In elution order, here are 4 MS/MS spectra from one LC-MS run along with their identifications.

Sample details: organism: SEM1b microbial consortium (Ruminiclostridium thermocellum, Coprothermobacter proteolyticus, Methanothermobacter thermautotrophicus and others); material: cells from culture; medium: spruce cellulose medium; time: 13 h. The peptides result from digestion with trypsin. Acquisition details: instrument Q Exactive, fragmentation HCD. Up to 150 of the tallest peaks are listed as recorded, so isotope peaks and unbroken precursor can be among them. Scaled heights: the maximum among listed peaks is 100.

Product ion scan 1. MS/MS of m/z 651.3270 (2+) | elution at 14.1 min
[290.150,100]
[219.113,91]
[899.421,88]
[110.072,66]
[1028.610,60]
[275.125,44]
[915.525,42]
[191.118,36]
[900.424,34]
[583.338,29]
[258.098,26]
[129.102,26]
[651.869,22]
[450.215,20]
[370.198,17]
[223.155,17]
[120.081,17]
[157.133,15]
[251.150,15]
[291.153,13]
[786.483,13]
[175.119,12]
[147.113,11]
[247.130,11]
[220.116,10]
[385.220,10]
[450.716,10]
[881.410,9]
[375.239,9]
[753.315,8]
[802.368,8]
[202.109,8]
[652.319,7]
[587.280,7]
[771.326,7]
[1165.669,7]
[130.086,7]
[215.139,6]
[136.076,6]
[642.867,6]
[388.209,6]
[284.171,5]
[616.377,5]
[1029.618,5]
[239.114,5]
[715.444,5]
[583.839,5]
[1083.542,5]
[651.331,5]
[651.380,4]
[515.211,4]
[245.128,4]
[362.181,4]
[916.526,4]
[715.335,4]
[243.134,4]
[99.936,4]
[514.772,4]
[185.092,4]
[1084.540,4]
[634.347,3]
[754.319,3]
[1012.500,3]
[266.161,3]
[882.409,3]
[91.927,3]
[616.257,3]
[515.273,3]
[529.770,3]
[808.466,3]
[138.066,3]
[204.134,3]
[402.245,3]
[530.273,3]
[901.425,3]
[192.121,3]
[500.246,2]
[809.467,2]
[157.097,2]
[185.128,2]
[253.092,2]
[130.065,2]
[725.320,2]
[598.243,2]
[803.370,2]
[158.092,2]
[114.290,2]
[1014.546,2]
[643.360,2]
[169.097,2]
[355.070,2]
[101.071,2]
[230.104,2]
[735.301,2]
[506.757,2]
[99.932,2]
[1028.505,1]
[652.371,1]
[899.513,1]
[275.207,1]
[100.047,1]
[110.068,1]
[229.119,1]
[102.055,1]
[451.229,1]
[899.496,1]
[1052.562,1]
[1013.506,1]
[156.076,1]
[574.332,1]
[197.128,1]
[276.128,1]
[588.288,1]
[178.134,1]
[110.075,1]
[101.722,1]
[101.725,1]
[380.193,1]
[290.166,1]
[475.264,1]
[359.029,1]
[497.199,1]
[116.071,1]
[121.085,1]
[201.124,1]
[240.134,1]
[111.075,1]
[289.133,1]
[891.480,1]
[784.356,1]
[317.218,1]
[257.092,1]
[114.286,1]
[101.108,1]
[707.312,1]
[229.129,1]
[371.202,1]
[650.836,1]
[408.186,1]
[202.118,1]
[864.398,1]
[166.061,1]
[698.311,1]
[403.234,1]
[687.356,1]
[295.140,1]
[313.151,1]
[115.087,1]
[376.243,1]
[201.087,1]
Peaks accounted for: y1 +K = 147.113, y2 +H = 284.171, y3 +T = 385.220, y4 +D = 500.246, y5 +S = 587.280, y6 +Q = 715.335, y7 +S = 802.368, y8 +P = 899.421, y8^2+ = 450.215, y9 +I = 1012.500, y9^2+ = 506.757, y10 +A = 1083.542, b2 +AF = 219.113, b3 +A = 290.150, b4 +I = 403.234, y1-H2O = 129.102, y1-NH3 = 130.086, y2-H2O = 266.161, y6-NH3 = 698.311, y7-H2O = 784.356, y8-H2O = 881.410, a2 = 191.118, a4 = 375.239, precursor^2+ = 651.331, internal PS-CO = 157.097, internal AI-CO = 157.133, internal PS = 185.092, internal AI = 185.128, internal TH = 239.114, internal PSQ-H2O = 295.140, internal PSQ = 313.151, internal PSQSD = 515.211, internal PSQSDT = 616.257, Imm-Q = 101.071, Imm-K = 101.108, Imm-H = 110.072, Imm-F = 120.081, Imm-H isotope = 111.075, Imm-F isotope = 121.085, a2 isotope = 192.121, b2 isotope = 220.116, b3 isotope = 291.153, a4 isotope = 376.243, y8^2+ isotope = 450.716, y5 isotope = 588.288, y7 isotope = 803.370, y8-H2O isotope = 882.409, y8 isotope = 900.424, y8 2nd isotope = 901.425, y9 isotope = 1013.506, y10 isotope = 1084.540
Potential peptides:
1) AFAIPSQSDTHK: secure, 99%
Chemical formula: C57H88N16O19; Precursor mass error: -1.3 ppm; Protein: Copper amine oxidase-like domain-containing protein (Cthe_2424, A3DI47)

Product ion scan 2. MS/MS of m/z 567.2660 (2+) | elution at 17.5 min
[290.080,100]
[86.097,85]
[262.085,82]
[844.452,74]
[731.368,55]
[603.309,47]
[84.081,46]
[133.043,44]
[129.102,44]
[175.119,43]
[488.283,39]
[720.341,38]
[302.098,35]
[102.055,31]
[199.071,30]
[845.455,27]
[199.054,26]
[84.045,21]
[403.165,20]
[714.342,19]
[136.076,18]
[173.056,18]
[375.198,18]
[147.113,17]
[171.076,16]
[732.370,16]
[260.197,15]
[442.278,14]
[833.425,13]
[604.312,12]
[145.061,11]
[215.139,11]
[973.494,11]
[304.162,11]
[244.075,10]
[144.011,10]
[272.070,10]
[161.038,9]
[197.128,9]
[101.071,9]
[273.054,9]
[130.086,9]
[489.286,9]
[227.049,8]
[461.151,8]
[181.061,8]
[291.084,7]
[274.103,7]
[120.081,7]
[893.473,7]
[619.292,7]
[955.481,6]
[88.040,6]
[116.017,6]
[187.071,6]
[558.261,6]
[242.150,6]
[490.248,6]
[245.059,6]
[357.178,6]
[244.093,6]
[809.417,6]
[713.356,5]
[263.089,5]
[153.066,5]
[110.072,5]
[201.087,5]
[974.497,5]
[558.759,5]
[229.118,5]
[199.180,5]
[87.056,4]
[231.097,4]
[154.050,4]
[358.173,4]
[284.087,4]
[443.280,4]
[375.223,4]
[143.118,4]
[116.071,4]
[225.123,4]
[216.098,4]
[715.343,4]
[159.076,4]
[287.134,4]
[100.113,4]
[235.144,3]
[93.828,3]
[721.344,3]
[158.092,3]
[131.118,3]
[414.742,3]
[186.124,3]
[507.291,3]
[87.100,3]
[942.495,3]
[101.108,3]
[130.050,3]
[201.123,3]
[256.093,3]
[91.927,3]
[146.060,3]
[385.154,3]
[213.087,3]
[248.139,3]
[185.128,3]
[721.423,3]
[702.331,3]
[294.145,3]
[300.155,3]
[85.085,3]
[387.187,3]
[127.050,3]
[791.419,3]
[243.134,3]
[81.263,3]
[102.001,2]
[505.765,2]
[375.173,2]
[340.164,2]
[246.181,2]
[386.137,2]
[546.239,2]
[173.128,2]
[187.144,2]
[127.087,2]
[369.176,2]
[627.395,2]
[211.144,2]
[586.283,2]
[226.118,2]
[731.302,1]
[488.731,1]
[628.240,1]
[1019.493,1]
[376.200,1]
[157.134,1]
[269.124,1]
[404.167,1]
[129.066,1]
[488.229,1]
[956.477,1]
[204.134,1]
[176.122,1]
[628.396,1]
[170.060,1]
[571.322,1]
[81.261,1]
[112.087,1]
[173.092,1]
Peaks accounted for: y1 +R = 175.119, y2 +E = 304.162, y3 +A = 375.198, y4 +L = 488.283, y5 +D = 603.309, y6 +Q = 731.368, y7 +L = 844.452, y8 +E = 973.494, b2 +C(cam)E = 290.080, b3 +L = 403.165, y1-NH3 = 158.092, y2-NH3 = 287.134, y3-NH3 = 358.173, y5-NH3 = 586.283, y6-H2O = 713.356, y6-NH3 = 714.342, y6-H2O^2+ = 357.178, y8-H2O = 955.481, b2-H2O = 272.070, b3-H2O = 385.154, b5-H2O = 628.240, a1 = 133.043, a2 = 262.085, a3 = 375.173, precursor-H2O^2+ = 558.261, internal LA-CO = 157.134, internal AE-CO = 173.092, internal LA = 185.128, internal AE = 201.087, internal DL-CO = 201.123, internal EL-CO = 215.139, internal QD-CO = 216.098, internal EL-H2O = 225.123, internal DL = 229.118, internal LQ = 242.150, internal EL = 243.134, internal QD = 244.093, internal DLA = 300.155, Imm-E-H2O = 84.045, Imm-L/I = 86.097, Imm-D = 88.040, Imm-Q = 101.071, Imm-E = 102.055, Imm-R-NH3 = 112.087, Imm-L/I isotope = 87.100, y1 isotope = 176.122, a2 isotope = 263.089, b2 isotope = 291.084, y3 isotope = 376.200, b3 isotope = 404.167, y4 isotope = 489.286, precursor-H2O^2+ isotope = 558.759, y5 isotope = 604.312, y6-NH3 isotope = 715.343, y6 isotope = 732.370, y7 isotope = 845.455, y8-H2O isotope = 956.477, y8 isotope = 974.497
Potential peptides:
1) C(cam)ELQDLAER: secure, 99%
Chemical formula: C45H76N14O18S; Precursor mass error: -0.7 ppm; Protein: Hydrogenase (COPRO5265_0181, B5Y704)

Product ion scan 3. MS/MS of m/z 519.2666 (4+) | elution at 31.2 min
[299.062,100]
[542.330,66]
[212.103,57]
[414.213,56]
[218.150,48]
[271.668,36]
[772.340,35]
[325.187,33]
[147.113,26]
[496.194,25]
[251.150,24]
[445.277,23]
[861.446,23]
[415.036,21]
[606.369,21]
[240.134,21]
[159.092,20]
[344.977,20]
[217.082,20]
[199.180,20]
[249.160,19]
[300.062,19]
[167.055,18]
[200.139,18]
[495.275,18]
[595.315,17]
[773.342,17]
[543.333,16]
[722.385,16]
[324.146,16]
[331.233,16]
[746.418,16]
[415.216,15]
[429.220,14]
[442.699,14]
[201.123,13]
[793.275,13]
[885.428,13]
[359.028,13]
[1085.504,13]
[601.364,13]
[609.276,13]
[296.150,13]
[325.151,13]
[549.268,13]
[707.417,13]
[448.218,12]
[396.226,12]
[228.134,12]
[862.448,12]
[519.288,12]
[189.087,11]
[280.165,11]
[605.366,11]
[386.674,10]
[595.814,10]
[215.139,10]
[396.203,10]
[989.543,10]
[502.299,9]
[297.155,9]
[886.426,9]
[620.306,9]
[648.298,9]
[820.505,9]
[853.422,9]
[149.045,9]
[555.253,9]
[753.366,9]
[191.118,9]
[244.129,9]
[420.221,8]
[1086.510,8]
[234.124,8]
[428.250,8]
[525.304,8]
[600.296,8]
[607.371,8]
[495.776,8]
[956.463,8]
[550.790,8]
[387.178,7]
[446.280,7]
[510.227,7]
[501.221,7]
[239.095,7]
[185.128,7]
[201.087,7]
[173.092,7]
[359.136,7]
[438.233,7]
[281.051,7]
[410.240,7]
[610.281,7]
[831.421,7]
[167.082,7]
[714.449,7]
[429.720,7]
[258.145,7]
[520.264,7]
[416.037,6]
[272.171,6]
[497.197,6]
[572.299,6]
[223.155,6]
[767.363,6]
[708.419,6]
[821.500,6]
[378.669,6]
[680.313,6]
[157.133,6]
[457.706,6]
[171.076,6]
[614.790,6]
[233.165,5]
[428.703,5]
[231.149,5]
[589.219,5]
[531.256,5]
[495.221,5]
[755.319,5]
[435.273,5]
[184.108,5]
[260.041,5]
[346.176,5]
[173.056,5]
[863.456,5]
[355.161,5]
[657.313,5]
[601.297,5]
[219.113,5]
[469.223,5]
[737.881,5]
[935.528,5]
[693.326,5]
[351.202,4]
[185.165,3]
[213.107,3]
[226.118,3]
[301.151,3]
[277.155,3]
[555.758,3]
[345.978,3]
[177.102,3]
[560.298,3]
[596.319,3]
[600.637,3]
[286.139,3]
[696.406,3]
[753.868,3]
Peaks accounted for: y1 +K = 147.113, y2 +A = 218.150, y3 +I = 331.233, y4 +N = 445.277, y5 +P = 542.330, y5^2+ = 271.668, y7 +GF = 746.418, y8 +D = 861.446, y9 +K = 989.543, y9^2+ = 495.275, y11^2+ +AE = 595.315, y14^2+ +GDL = 737.881, b2 +YL = 277.155, b3 +H = 414.213, b4 +W = 600.296, b5 +G = 657.313, b6 +D = 772.340, b6^2+ = 386.674, b7 +L = 885.428, b8 +A = 956.463, b9 +E = 1085.504, b12^2+ +KDG = 693.326, y2-H2O = 200.139, y2-NH3 = 201.123, y4-NH3 = 428.250, y5-NH3 = 525.304, y10-H2O^2+ = 550.790, b3-H2O = 396.203, a2 = 249.160, a4 = 572.299, internal GDL = 286.139, internal KDG = 301.151, internal PNI = 325.187, internal WGD = 359.136, internal PNIA = 396.226, internal KDGF = 448.218, internal HWGD = 496.194, Imm-W = 159.092, y5^2+ isotope = 272.171, b6^2+ isotope = 387.178, b3 isotope = 415.216, y4 isotope = 446.280, y9^2+ isotope = 495.776, internal HWGD isotope = 497.197, y5 isotope = 543.333, y11^2+ isotope = 595.814, y11^2+ 2nd isotope = 596.319, b4 isotope = 601.297, b6 isotope = 773.342, y8 isotope = 862.448, y8 2nd isotope = 863.456, b7 isotope = 886.426, b9 isotope = 1086.510
Potential peptides:
1) YLHWGDLAEKDGFPNIAK: secure, 99%
Chemical formula: C97H140N24O27; Precursor mass error: +2.6 ppm; Protein: Rubrerythrin (Cthe_1771, A3DGB3)

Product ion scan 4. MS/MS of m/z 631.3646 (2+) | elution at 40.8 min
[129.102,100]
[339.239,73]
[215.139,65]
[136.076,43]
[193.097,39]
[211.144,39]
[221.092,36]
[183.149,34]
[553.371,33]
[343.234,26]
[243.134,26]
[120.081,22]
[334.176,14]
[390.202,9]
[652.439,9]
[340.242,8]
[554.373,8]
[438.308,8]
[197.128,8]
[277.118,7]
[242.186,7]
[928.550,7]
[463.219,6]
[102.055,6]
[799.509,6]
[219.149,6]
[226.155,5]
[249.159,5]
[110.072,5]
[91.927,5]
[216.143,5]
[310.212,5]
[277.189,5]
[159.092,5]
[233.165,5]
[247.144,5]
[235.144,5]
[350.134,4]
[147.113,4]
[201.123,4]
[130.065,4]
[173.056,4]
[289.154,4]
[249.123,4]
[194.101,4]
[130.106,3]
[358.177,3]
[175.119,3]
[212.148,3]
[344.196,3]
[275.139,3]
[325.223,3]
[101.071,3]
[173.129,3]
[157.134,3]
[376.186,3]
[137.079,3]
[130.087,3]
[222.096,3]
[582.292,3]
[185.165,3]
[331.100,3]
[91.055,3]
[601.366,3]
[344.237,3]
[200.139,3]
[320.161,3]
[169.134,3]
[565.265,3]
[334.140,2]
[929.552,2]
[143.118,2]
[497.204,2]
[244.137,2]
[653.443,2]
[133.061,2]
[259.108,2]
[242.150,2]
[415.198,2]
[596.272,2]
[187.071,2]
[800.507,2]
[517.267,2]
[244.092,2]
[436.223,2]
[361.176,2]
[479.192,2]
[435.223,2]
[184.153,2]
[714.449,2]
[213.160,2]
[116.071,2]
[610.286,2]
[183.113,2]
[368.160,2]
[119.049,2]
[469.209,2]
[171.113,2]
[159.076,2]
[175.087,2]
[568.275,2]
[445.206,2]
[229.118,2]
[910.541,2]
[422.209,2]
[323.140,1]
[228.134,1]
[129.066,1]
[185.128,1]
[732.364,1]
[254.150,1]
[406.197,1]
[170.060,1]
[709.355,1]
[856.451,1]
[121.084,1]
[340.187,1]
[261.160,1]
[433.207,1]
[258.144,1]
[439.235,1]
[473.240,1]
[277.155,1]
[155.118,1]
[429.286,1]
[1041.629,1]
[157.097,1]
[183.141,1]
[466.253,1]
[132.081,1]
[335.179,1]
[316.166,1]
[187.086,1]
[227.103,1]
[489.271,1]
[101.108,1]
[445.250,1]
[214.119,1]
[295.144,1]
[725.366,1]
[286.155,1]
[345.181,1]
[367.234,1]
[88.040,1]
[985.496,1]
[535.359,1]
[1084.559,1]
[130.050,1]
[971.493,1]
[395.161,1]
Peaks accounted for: y2 +PV = 215.139, y3 +K = 343.234, y5 +PI = 553.371, y5^2+ = 277.189, y6 +V = 652.439, y7 +F = 799.509, y8 +E = 928.550, y9 +I = 1041.629, b2 +GY = 221.092, b3 +I = 334.176, b4 +E = 463.219, b5 +F = 610.286, b6 +V = 709.355, y2-H2O = 197.128, y3-H2O = 325.223, y4-H2O = 438.308, y8-H2O = 910.541, b3-H2O = 316.166, b4-H2O = 445.206, a2 = 193.097, a4 = 435.223, a5 = 582.292, internal VPI = 310.212, internal PIK = 339.239, internal FVP = 344.196, internal EFV-H2O = 358.177, internal EFV = 376.186, internal IEF = 390.202, internal YIE = 406.197, internal EFVP = 473.240, internal IEFV = 489.271, Imm-K = 101.108, Imm-E = 102.055, Imm-F = 120.081, Imm-Y = 136.076, Imm-F isotope = 121.084, Imm-Y isotope = 137.079, a2 isotope = 194.101, y2 isotope = 216.143, b2 isotope = 222.096, b3 isotope = 335.179, internal PIK isotope = 340.242, y3 isotope = 344.237, y5 isotope = 554.373, y6 isotope = 653.443, y7 isotope = 800.507, y8 isotope = 929.552
Potential peptides:
1) GYIEFVPIKPV: secure, 99%
Chemical formula: C63H96N12O15; Precursor mass error: +2.2 ppm; Protein: Transcriptional regulator (Cthe_1484, A3DFI4)